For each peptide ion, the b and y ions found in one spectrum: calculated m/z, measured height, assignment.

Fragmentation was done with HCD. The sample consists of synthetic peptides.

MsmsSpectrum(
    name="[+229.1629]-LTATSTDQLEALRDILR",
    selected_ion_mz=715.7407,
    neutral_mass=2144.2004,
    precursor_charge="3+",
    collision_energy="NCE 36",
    x=np.array([175.1190, 288.2030, 336.7112, 343.2543, 393.2532, 401.2871, 428.7718, 444.3019, 493.2931, 515.3391, 516.3140, 549.8351, 613.8644, 616.3867, 671.3779, 703.4188, 721.9017, 765.4177, 804.4664, 815.9416, 851.4601, 856.5363, 872.9676, 901.9839, 919.4934, 929.5096, 986.0516, 1047.5520, 1160.6360, 1226.7216, 1289.6786]),
    intensity=np.array([80, 7, 2, 31, 2, 60, 31, 13, 4, 16, 13, 4, 100, 24, 5, 16, 2, 5, 11, 15, 16, 5, 78, 47, 60, 25, 38, 22, 4, 4, 7]),
    ann=["y1", "y2", "y5^2", "b1", "y6^2", "y3", "y7^2", "b2", "y8^2", "b3", "y4", "y9^2", "y10^2", "b4", "y11^2", "b5", "y12^2", "y13^2", "b6", "y14^2", "y15^2", "y7", "b14^2", "y16^2", "b7", "b15^2", "b16^2", "b8", "b9", "y10", "b10"]
)

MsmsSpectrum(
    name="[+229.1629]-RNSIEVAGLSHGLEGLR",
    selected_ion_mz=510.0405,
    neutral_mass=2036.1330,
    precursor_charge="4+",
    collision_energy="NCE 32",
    x=np.array([175.1190, 345.2245, 391.2194, 415.2401, 434.7354, 464.7743, 465.2632, 474.2671, 484.2719, 500.2929, 519.7881, 521.9650, 528.8036, 555.3067, 564.9792, 583.9863, 585.3456, 587.3463, 604.8409, 628.8616, 644.3726, 669.3622, 781.4315, 782.4438, 868.4636, 1056.6000]),
    intensity=np.array([12, 15, 38, 12, 9, 9, 21, 21, 35, 12, 6, 9, 59, 6, 9, 12, 53, 21, 6, 94, 100, 3, 12, 3, 6, 6]),
    ann=["y1", "y3", "y7^2", "b5^2", "y8^2", "b6^2", "b11^3", "y4", "y14^3", "b7^2", "y10^2", "b13^3", "b8^2", "y11^2", "b14^3", "b15^3", "b9^2", "b3", "y12^2", "b10^2", "y6", "y13^2", "y7", "b13^2", "y8", "b8"]
)

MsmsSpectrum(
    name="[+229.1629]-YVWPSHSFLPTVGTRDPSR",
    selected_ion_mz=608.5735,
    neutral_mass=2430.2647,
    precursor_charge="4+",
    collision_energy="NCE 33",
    x=np.array([175.1190, 359.2037, 393.2336, 492.3019, 500.2661, 523.9426, 543.2885, 543.7822, 585.3042, 599.8306, 617.3163, 673.3647, 673.8584, 678.3813, 691.6967, 716.8808, 722.3848, 785.4102, 828.9263, 862.4661, 877.4526, 988.5170]),
    intensity=np.array([15, 100, 7, 37, 15, 33, 41, 48, 15, 30, 7, 44, 52, 52, 11, 96, 4, 19, 11, 37, 11, 4]),
    ann=["y1", "y3", "b1", "b2", "b6^2", "y14^3", "y10^2", "b7^2", "y16^3", "y11^2", "b8^2", "y12^2", "b9^2", "b3", "b16^3", "y13^2", "b10^2", "y14^2", "y15^2", "b5", "y16^2", "y9"]
)

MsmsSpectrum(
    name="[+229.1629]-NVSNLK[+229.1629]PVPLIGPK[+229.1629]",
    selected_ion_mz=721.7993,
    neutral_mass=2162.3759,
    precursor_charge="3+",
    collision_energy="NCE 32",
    x=np.array([344.2131, 376.2757, 427.2891, 443.2816, 473.3285, 525.3497, 530.3500, 557.8528, 606.3793, 643.4340, 644.3565, 655.9135, 703.9786, 756.5181, 757.4406, 760.5206, 760.9819, 817.5421, 846.0346, 853.5709, 861.0581, 910.5923, 952.6393, 1049.6920, 1114.6985, 1310.8197]),
    intensity=np.array([8, 5, 8, 7, 19, 1, 41, 97, 10, 16, 3, 100, 5, 3, 4, 2, 15, 10, 5, 34, 4, 2, 1, 12, 3, 3]),
    ann=["b1", "y1", "y6^2", "b2", "y2", "y8^2", "y3", "b6^2", "b7^2", "y4", "b4", "b8^2", "y9^2", "y5", "b5", "y10^2", "b10^2", "y11^2", "b12^2", "y6", "y12^2", "y13^2", "y7", "y8", "b6", "b8"]
)

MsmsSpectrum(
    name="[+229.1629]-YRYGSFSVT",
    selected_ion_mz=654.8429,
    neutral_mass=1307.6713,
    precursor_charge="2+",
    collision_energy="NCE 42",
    x=np.array([120.0655, 219.1339, 385.2133, 393.2336, 428.7294, 502.2636, 545.7796, 549.3347, 595.3138, 712.3979, 769.4194, 856.4515, 916.4523, 1003.5199, 1090.5519]),
    intensity=np.array([44, 15, 15, 33, 48, 52, 100, 23, 10, 6, 12, 35, 12, 40, 54]),
    ann=["y1", "y2", "b4^2", "b1", "b5^2", "b6^2", "b7^2", "b2", "b8^2", "b3", "b4", "b5", "y8", "b6", "b7"]
)

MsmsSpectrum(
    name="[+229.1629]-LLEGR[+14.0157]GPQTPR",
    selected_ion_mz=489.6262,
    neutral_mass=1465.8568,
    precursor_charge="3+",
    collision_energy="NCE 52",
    x=np.array([175.1190, 272.1717, 299.6690, 343.2543, 373.2194, 406.7632, 435.2740, 441.7488, 456.3383, 483.8003, 501.2780, 547.8296, 585.3809, 598.3307, 642.4024, 655.3522, 825.4689]),
    intensity=np.array([60, 40, 4, 100, 11, 12, 9, 2, 45, 2, 14, 3, 23, 12, 8, 23, 3]),
    ann=["y1", "y2", "y5^2", "b1", "y3", "b5^2", "b6^2", "y8^2", "b2", "b7^2", "y4", "b8^2", "b3", "y5", "b4", "y6", "y7"]
)